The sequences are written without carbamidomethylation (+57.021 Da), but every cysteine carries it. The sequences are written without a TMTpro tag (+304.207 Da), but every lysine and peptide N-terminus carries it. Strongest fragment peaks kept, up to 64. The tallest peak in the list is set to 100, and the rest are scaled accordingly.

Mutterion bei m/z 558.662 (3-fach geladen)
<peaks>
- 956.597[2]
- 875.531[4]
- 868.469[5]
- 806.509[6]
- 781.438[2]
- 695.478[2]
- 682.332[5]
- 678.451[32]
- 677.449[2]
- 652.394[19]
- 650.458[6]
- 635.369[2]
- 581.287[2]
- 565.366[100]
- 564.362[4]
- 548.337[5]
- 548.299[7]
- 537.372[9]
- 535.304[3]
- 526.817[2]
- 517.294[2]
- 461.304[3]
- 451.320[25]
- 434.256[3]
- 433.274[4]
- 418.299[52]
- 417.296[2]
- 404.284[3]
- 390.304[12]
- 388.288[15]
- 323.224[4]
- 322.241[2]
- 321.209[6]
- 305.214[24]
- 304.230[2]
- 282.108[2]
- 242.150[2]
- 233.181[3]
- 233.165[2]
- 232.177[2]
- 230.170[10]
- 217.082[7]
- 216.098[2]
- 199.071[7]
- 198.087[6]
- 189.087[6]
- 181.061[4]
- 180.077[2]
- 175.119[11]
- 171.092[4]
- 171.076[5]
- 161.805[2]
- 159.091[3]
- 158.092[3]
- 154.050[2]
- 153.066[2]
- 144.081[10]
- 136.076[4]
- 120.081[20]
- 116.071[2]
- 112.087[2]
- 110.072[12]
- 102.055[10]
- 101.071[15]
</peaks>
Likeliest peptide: LFLQSESNK [99%]
Elemental formula: C63[13C]14H126N14[15N]4O22; Calculated mass: 1672.9645 Da; Explained intensity: 70%; Species: Homo sapiens; Observed mass: 1672.964 Da; Termini: one end was not made by the enzyme
Fragment assignments:
y1	451.32
y3	652.39
y4	781.44
y5	868.47
b1	418.30
b2	565.37
b3	678.45
b4	806.51
y2-NH3	548.34
y3-NH3	635.37
b5-H2O	875.53
a1	390.30
a2	537.37
a3	650.46
internal SE-CO	189.09
internal QS-H2O	198.09
internal SE-H2O	199.07
internal QS	216.10
internal SE	217.08
internal LQ	242.15
Q immonium	101.07
E immonium	102.06
F immonium	120.08
intact tag	305.21

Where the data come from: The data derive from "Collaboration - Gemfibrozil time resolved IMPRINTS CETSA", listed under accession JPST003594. The sample was prepared from Homo sapiens. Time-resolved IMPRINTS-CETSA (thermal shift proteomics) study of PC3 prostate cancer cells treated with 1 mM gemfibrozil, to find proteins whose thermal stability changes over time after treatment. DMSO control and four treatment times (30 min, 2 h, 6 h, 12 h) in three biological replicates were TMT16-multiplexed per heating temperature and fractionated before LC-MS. Conditions of this sample: strain: PC3; fraction: 18. The proteins had been digested by trypsin. Mass spectrometer Q Exactive, fragmentation HCD.